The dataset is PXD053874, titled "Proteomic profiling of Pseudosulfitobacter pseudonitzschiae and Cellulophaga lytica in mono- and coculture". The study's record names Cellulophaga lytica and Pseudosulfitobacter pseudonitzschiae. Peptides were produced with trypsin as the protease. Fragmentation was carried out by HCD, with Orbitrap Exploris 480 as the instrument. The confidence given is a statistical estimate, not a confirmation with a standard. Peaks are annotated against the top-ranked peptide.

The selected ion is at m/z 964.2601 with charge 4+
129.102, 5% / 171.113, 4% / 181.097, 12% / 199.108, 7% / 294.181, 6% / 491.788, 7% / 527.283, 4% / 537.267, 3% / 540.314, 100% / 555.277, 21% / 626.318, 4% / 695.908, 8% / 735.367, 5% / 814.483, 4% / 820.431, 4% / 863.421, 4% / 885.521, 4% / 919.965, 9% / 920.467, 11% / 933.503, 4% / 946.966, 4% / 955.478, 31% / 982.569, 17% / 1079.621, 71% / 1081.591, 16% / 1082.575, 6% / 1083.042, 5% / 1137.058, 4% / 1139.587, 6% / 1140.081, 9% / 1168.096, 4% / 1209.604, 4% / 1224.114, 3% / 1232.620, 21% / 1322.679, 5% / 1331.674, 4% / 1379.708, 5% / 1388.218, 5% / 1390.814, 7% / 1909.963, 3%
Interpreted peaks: 540.314 (y12++), 1079.621 (y12), 955.478 (b17++), 1232.620 (b23++), 555.277 (internal PTGLGE), 982.569 (y11), 181.097 (internal PT-H2O), 920.467 (b16++ M+1), 1140.081 (b21++ M+1), 919.965 (b16++), 695.908 (y15++), 491.788 (y11++), 1390.814 (y15), 199.108 (internal PT), 1139.587 (b21++), 1322.679 (b25-H2O++), 129.102 (y1-H2O), 1388.218 (b26++), 1083.042 (b20++), 1379.708 (b26-NH3++), 814.483 (y9), 171.113 (internal GL), 863.421 (b15++), 946.966 (b17-NH3++), 1168.096 (b22++), 1331.674 (b25++), 626.318 (b11-H2O++), 885.521 (y10), 1909.963 (b17), 1224.114 (b23-NH3++)
Sequence: MKEAPVVETHFVENNLAPTGLGEPTLPPAGAAVANALK
Match confidence: good, 90%
Molecular formula: C172H277N45O53S
Mass error: +0.7 ppm
Share of listed intensity explained: 88%
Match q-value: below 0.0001
Organism: Cellulophaga lytica
Neutral mass: 3853.011 Da
Order not shown by the fragments: M1-N15, P18-G20, P24-T25, G30-K38